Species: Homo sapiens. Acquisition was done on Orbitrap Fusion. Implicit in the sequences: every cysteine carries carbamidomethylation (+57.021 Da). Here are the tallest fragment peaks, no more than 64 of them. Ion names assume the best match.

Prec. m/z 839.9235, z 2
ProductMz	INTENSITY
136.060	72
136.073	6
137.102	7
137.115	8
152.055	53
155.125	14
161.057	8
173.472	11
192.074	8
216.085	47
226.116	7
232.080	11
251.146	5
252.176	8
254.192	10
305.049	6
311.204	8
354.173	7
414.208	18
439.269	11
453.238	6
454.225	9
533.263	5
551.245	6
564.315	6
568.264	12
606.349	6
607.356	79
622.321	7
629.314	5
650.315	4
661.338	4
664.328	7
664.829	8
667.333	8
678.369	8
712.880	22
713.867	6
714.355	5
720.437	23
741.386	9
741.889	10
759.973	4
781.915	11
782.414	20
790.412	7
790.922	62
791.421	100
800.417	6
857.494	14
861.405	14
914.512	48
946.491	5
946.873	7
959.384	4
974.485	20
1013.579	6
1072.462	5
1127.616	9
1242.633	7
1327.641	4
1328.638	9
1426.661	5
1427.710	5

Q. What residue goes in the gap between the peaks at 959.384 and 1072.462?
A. Measured gap 113.078 versus residue mass 113.084: a match to leucine or isoleucine (L/I).

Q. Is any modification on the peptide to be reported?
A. Yes. To be listed: phosphorylation on S3 and a heavy SILAC label on K17.

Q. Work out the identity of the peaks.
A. 137.115 y1-H2O, 155.125 y1, 226.116 b3-H3PO4, 251.146 internal-HL, 254.192 y2, 354.173 internal-PAGGA, 439.269 y5, 453.238 internal-PAGGAV, 454.225 b5-H3PO4, 564.315 y12^2+, 568.264 b6-H3PO4, 607.356 y7, 664.328 b15-H3PO4^2+, 664.829 b15-H3PO4^2+ isotope, 667.333 b7-H3PO4, 678.369 y14^2+, 712.880 y15-H3PO4^2+, 713.867 b16-H3PO4^2+, 720.437 y8, 741.386 y16-H3PO4^2+, 741.889 y16-H3PO4^2+ isotope, 790.922 precursor-H3PO4^2+, 791.421 precursor-H3PO4^2+ isotope, 857.494 y9, 861.405 b9-H3PO4, 914.512 y10, 959.384 b9, 974.485 b10-H3PO4, 1013.579 y11, 1072.462 b10, 1127.616 y12, 1242.633 y13, 1327.641 b15-H3PO4

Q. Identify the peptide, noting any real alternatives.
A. {"VGS(ph)LDNVGHLPAGGAVK(+8)": 0.99}

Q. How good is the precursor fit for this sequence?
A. Compared with the calculated m/z (839.9238), the error amounts to -0.4 ppm.